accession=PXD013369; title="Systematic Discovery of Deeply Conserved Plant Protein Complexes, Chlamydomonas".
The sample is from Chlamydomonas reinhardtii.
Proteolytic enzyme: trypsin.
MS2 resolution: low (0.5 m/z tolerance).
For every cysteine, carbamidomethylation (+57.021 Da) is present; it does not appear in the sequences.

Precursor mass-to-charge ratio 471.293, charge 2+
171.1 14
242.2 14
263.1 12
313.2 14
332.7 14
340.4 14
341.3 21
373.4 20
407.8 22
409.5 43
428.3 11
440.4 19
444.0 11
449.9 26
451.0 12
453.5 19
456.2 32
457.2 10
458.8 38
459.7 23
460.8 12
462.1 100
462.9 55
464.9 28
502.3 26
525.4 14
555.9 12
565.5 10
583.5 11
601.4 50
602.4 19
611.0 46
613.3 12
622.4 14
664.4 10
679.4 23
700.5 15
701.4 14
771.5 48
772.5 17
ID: VAAVVVQGAK - high, 90%
Modified residues: none
Theoretical neutral mass: 940.5706 Da
Matched intensity: 39%
Protein match: Uncharacterized protein (CHLRE_02g104550v5, A0A2K3E2J1)
Protein positions: 394-403
Peak labels: 462.1 [p-H2O^2+], 601.4 [y6], 771.5 [y8], 502.3 [y5], 341.3 [b4], 440.4 [b5], 602.4 [y6 isotope], 772.5 [y8 isotope], 700.5 [y7], 313.2 [a4], 242.2 [b3], 171.1 [b2]